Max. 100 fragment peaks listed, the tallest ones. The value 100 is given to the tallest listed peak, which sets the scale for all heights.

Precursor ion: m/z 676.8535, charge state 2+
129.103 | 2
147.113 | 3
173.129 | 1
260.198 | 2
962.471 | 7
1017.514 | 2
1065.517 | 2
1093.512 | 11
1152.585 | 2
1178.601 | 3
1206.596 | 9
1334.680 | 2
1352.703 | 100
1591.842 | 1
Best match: SLNERFTNMLK (90%)
Chemical formula: C58H97N17O18S; Error: +0.5 ppm; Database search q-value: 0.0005; Protein match: Chromatin target of PRMT1 protein (CHTOP, Q9Y3Y2); Protein positions: 18-28; Observed mass: 1351.692 Da; Order not shown by the fragments: S1-L2, N3-N8
Peak annotations: 129.103 y1-H2O, 147.113 y1, 173.129 a2, 260.198 y2, 962.471 b8, 1065.517 a9, 1093.512 b9, 1152.585 y9, 1178.601 a10, 1206.596 b10, 1352.703 precursor

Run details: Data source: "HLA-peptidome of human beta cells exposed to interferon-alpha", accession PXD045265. The sample was prepared from Homo sapiens. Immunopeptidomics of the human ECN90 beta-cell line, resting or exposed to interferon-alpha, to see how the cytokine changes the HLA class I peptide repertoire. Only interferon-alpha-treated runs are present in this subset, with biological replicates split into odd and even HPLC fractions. Sample conditions: strain: ECN90 beta-cell line; material: pancreatic beta cells; treatment: interferon-alpha; fraction: odd HPLC fractions pool. Take into account that no protease digestion was applied to these peptides. The data come from Q Exactive HF.